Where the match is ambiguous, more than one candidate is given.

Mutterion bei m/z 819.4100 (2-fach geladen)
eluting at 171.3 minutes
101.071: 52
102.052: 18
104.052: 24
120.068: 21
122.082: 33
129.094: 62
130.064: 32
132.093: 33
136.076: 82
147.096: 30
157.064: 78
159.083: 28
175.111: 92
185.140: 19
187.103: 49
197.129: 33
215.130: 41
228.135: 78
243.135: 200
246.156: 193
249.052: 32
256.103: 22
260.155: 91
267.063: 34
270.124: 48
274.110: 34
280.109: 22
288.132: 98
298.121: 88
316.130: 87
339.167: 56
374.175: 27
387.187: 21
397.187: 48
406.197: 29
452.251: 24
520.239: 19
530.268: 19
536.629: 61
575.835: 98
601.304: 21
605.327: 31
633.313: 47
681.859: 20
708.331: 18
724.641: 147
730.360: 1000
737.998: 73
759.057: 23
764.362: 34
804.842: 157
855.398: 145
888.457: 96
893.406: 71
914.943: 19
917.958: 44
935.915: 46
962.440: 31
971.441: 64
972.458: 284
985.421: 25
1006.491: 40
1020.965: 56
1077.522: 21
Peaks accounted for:
243.135: b2
406.197: b3
764.362: b7
893.406: b8
1006.491: b9
1077.522: b10
101.071: immonium Q
104.052: immonium M
136.076: immonium Y
Match: LEYAGVMELASDVQL
Confidence: 85%
Mods: none
Calculated monoisotopic mass: 1636.8018 Da
Share of listed intensity explained: 12%
Bonds covered: 6 of 14
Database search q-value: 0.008
Precursor neutral mass: 1636.805 Da
Cleavage: one end was not made by the enzyme
Residues whose order the peaks leave open: L1-E2, A4-M7, S11-L15

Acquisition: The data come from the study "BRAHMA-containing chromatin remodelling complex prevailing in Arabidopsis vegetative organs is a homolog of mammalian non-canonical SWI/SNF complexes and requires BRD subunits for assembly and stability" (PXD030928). Taxon: Arabidopsis thaliana. The study uses GFP-trap immunoprecipitation followed by mass spectrometry to define the subunit composition of Arabidopsis SWI/SNF complexes built around the BRM ATPase. Baits include BRM-GFP, BRD1-GFP, BDH2-GFP and SWP73B-YFP, and BRM-GFP pull-downs are repeated in brd double and triple mutant backgrounds, with and without proteasome inhibition by MG132. Enzymatic digestion was performed using trypsin. Run on Orbitrap Exploris 480.